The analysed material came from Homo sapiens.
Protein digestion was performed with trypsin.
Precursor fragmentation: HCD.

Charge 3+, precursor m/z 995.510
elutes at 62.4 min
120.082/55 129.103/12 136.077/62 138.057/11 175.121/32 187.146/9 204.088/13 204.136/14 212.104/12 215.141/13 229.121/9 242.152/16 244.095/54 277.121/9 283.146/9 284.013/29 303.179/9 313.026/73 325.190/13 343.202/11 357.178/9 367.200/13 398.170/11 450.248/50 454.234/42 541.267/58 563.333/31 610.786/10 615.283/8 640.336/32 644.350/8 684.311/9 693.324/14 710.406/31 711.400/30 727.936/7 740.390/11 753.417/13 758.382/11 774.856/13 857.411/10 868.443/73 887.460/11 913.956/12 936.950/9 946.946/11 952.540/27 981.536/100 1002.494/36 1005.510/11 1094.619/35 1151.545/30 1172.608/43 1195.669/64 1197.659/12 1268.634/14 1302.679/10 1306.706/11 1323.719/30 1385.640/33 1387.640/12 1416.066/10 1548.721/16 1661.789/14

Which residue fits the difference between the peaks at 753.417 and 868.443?
The gap is 115.026, which matches aspartate (D), residue mass 115.027.

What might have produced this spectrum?
GFGEDFKQLESFYIQTLLDIVSSYGK
Match confidence: 99%

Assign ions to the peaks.
204.14 is y2, 367.20 is y3, 454.23 is y4, 541.27 is y5, 640.34 is y6, 753.42 is y7, 868.44 is y8, 981.54 is y9, 1094.62 is y10, 1195.67 is y11, 1323.72 is y12, 1151.55 is b10, 1385.64 is b12, 693.32 is b12++, 1548.72 is b13, 774.86 is b13++, 1661.79 is b14, 1002.49 is b17++, 129.10 is y1-H2O, 1306.71 is y12-NH3, 710.41 is y13-NH3++, 610.79 is b11-H2O++, 684.31 is b12-H2O++, 936.95 is b16-H2O++, 187.15 is int. TL-CO, 215.14 is int. TL, 229.12 is int. LD, 242.15 is int. QL, 325.19 is int. IQT-H2O, 343.20 is int. IQT, 120.08 is F immonium, 136.08 is Y immonium

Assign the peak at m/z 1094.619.
At m/z 1094.619: y10, corresponding to the last 10 residues (LLDIVSSYGK), charge 1+.